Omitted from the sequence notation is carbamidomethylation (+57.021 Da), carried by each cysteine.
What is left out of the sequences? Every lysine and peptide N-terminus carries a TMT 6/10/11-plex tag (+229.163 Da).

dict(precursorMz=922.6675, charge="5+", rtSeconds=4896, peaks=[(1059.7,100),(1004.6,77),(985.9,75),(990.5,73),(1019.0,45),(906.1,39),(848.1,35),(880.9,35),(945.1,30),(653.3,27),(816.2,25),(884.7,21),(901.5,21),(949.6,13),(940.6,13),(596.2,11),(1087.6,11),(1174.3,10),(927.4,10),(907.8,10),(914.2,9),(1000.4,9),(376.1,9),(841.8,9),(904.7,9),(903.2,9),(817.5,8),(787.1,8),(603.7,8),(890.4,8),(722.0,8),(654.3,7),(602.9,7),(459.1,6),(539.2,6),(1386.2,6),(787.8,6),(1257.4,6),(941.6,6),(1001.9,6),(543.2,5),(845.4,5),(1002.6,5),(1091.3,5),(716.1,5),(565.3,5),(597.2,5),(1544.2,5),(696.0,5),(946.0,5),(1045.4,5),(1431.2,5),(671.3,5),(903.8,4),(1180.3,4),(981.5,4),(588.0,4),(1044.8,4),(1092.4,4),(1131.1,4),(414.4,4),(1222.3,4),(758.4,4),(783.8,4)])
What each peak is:
- y1, 376.1
- y2, 539.2
- y3, 596.2
- y3 iso1, 597.2
- y4, 653.3
- y4 iso1, 654.3
- b19^3+, 787.1
- y5, 816.2
- y6, 903.2
- y7, 990.5
- y25^3+, 1019.0
- y8, 1091.3
- y8 iso1, 1092.4
- b19^2+, 1180.3
- y9, 1222.3
Candidates: {"RPTEQQQPQPHHIPTSAPVYQQPQQQQMTSSYGGYK": "firm"}
Mods: only the fixed ones; Theoretical neutral mass: 4608.2974 Da; Explained intensity: 26%; Organism: Mus musculus; Residues whose order the peaks leave open: R1-H11, H12-V19, Y20-Q27

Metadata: The study's record names Homo sapiens and Mus musculus. Recorded for this sample: material: hippocampus; tmt channels: Ubqln2 knockout and wild type littermates mixed; method: TMT10-plex SPS-MS3, Orbitrap Fusion; fraction: 5. For digestion, trypsin was used. Fragment ions were generated by CID. The fragment scans are low resolution (about ±0.5 m/z).